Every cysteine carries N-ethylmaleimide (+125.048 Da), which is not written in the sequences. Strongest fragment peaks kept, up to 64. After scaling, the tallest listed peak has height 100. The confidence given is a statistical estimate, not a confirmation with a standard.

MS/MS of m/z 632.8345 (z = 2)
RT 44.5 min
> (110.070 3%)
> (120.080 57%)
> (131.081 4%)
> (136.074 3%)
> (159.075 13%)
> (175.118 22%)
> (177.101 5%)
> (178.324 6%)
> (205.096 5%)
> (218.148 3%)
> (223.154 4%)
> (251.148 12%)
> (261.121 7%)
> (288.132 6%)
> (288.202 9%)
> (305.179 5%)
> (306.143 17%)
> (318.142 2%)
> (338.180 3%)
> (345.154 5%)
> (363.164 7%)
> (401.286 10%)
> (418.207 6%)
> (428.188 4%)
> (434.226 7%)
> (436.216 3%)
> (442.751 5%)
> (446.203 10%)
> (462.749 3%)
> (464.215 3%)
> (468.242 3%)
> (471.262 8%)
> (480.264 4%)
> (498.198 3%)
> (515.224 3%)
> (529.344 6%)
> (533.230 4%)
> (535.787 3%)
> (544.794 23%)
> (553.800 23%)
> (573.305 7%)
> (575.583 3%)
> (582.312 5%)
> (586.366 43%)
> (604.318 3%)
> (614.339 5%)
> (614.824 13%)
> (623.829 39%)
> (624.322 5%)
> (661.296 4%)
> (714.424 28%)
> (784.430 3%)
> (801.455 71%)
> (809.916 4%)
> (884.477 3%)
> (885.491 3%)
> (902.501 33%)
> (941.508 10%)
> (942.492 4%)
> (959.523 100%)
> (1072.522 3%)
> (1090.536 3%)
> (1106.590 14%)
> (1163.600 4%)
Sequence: TGFGTSQGQLIR, 99%
Modifications: none | Calculated mass: 1263.6571 Da | Error: -2.1 ppm | Cleavages seen: 11 of 11 | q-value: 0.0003
Annotated peaks: 175.118: y1, 288.202: y2, 401.286: y3, 529.344: y4, 586.366: y5, 714.424: y6, 801.455: y7, 902.501: y8, 959.523: y9, 480.264: y9^2, 1106.590: y10, 553.800: y10^2, 582.312: y11^2, 159.075: b2, 306.143: b3, 363.164: b4, 464.215: b5, 784.430: y7-NH3, 442.751: y8-H2O^2, 941.508: y9-H2O, 942.492: y9-NH3, 471.262: y9-H2O^2, 544.794: y10-H2O^2, 573.305: y11-H2O^2, 288.132: b3-H2O, 345.154: b4-H2O, 446.203: b5-H2O, 533.230: b6-H2O, 661.296: b7-H2O, 131.081: a2, 436.216: a5, 623.829: parent-H2O^2, 624.322: parent-NH3^2, 177.101: internal GF-CO, 205.096: internal GF, 120.080: immonium F

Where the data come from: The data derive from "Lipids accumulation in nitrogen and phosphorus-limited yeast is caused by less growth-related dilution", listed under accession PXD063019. The study's record names Yarrowia lipolytica and Rhodotorula toruloides. Sample conditions: strain: IFO0880; material: cells; method: label-free data-dependent acquisition, Orbitrap Fusion Lumos. Protease: trypsin. Fragment ions were generated by HCD.